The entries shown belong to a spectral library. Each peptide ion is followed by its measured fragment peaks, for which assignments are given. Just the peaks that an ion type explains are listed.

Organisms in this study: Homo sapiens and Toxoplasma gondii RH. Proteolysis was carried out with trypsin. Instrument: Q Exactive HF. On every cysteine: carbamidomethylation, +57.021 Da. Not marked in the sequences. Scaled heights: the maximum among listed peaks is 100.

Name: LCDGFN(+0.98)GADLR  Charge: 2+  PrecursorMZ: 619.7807
120.081 11 immonium F
175.119 14 y1
246.127 3 a2
274.123 6 b2
288.204 38 y2
333.087 8 internal CDG
531.290 52 y5
629.291 10 y6-NH3
646.318 63 y6
793.390 30 y7
850.407 71 y8
947.424 12 y9-H2O
965.435 100 y9
Match confidence: 99%

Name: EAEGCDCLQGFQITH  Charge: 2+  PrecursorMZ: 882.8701
110.072 4 immonium H
120.081 3 immonium F
156.077 11 y1
173.093 5 a2
183.077 5 b2-H2O
201.087 7 b2
239.114 5 y2-H2O
257.125 23 y2
312.119 6 b3-H2O
330.131 3 b3
333.086 5 internal GCD
333.155 14 internal QGF
343.199 3 internal QIT
369.141 10 b4-H2O
370.208 11 y3
389.150 4 internal DCL
436.095 7 internal CDC
446.241 5 internal LQGF
462.129 5 internal EGCD
481.237 14 y4-NH3
498.268 7 y4
645.342 8 y5
684.335 12 y6-H2O
702.360 100 y6
813.394 84 y7-NH3
1086.520 16 y9-NH3
1218.542 36 y10
1435.596 26 y12
Match confidence: 99%

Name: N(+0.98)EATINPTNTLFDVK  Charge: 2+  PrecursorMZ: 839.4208
120.081 1 immonium F
129.103 1 y1-H2O
147.113 1 y1
187.144 1 internal TI-CO
215.139 1 internal TI
217.082 3 a2
228.135 1 internal IN
245.077 8 b2
246.181 2 y2
313.149 1 internal NPT
316.114 4 b3
329.182 1 internal TIN
361.209 2 y3
389.166 1 a4
399.151 16 b4-H2O
414.198 2 internal PTNT
417.162 6 b4
427.193 1 internal NPTN
508.278 8 y4
512.236 7 b5-H2O
527.279 5 internal PTNTL
530.247 1 b5
621.359 3 y5
674.349 2 internal PTNTLF
705.380 4 y6-NH3
722.404 7 y6
773.387 3 y14-NH3^2
937.502 12 y8
1034.552 100 y9
1131.558 13 y10-NH3
1148.597 54 y10
1261.670 17 y11
Match confidence: 99%